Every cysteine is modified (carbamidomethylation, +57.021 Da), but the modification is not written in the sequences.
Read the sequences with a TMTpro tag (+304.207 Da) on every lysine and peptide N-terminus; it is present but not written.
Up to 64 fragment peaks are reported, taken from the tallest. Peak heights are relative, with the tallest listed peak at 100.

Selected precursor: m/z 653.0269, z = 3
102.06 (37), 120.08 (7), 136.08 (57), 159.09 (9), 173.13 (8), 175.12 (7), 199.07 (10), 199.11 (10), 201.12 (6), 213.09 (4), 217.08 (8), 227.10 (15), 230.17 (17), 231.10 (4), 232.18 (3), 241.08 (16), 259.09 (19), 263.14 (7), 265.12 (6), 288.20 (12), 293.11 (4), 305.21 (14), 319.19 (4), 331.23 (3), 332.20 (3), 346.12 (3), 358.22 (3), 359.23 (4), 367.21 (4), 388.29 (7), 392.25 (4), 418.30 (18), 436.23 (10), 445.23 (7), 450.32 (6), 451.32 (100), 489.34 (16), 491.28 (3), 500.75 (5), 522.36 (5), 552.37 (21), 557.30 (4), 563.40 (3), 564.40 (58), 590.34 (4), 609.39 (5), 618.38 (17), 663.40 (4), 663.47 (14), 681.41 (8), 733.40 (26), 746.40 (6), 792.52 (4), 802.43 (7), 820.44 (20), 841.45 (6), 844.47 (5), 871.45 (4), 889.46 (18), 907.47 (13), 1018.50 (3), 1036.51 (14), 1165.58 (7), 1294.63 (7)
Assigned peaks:
451.32: y1
564.40: y2
663.47: y3
792.52: y4
418.30: b1
489.34: b2
618.38: b3
733.40: b4
820.44: b5
907.47: b6
1036.51: b7
802.43: b5-H2O
889.46: b6-H2O
1018.50: b7-H2O
199.07: internal SE-H2O
217.08: internal SE
231.10: internal EE-CO
241.08: internal EE-H2O
259.09: internal EE
346.12: internal SEE
102.06: imm E
305.21: cleaved tag
Matches:
1. LAEDSSEEEVLK (secure)
Share of listed intensity explained: 58%; Bond coverage: 11 of 11; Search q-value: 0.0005; Residues whose order the peaks leave open: none

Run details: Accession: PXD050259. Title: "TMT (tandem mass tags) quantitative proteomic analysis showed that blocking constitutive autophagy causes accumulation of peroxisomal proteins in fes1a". Sampled organism(s): Arabidopsis thaliana. Experimental condition: material: seedlings; medium: MS solid medium. Digest: trypsin. Precursors were fragmented using HCD; instrument: Q Exactive HF.